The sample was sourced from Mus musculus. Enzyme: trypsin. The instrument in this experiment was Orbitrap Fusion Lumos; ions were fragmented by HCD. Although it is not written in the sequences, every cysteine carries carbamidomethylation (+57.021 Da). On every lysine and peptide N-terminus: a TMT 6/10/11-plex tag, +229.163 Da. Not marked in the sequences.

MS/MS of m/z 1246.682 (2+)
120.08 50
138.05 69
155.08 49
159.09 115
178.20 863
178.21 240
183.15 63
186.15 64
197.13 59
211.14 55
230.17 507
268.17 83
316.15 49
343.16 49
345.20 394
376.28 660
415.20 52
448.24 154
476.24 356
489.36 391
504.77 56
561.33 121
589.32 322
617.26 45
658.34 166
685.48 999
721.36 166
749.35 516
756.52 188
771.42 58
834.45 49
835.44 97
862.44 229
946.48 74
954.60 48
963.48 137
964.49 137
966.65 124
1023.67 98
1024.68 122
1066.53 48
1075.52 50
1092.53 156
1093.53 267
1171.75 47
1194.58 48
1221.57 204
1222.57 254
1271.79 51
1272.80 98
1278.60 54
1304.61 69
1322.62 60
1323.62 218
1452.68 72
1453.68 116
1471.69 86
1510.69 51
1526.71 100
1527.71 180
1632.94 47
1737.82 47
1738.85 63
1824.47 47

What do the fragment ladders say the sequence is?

The 2+ precursor at m/z 1246.682 corresponds to a neutral mass of 2491.349 Da.

y ions, from the C-terminus, starting at water plus a proton (19.018):
y1 376.28: +357.26 = K(+229.16)
y2 489.36: +113.08 = L/I
y4 685.48: +196.12 = a gap that could be P + V
y5 756.52: +71.04 = A
y7 966.65: +210.13 = a gap that could be L/I + P
y8 1023.67: +57.02 = G
y10 1271.79: +248.12 = a gap that could be F + T
From the last y ion to the whole peptide (MH+): 1220.57 = a stretch that the mass alone does not identify

Stepping through the b ions from the N-terminus, beginning from a proton (1.007):
b1 345.20: +344.19 = D with the terminal +229.16
b2 476.24: +131.04 = M
b3 589.32: +113.08 = L/I
b4 749.35: +160.03 = C(+57.02)
b5 862.44: +113.09 = L/I
b6 963.48: +101.04 = T
b7 1092.53: +129.05 = E
b8 1221.57: +129.04 = E
b9 1322.62: +101.05 = T
b11 1526.71: +204.09 = a gap that could be F + G

Joining the ladders at b 1322.62 and y 1023.67: 147.07 = F

Reading, N- to C-terminus: DMLCLTEETFG<210.13>A<196.12>LK (unresolved stretches are given as masses). Read L as L or I.

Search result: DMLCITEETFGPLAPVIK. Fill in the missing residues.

- PL: calculated 210.137, observed 210.13
- PV: calculated 196.121, observed 196.12
The whole peptide comes to 2491.347 Da, against 2491.349 measured.

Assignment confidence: very high
Interpreted peaks:
ion	m/z
imm F	120.08
int(GP)	155.08
int(PL-CO)	183.15
int(PV)	197.13
int(PL)	211.14
tag ion	230.17
int(GPL)	268.17
b1	345.20
y1	376.28
a2	448.24
b2	476.24
y2	489.36
a3	561.33
b3	589.32
y4	685.48
a4	721.36
b4	749.35
y5	756.52
a5	834.45
b5	862.44
b6	963.48
b6 M+1	964.49
y7	966.65
y8	1023.67
y8 M+1	1024.68
b7	1092.53
b8	1221.57
b8 M+1	1222.57
y10	1271.79
b9-H2O	1304.61
b9	1322.62
b11	1526.71
b11 M+1	1527.71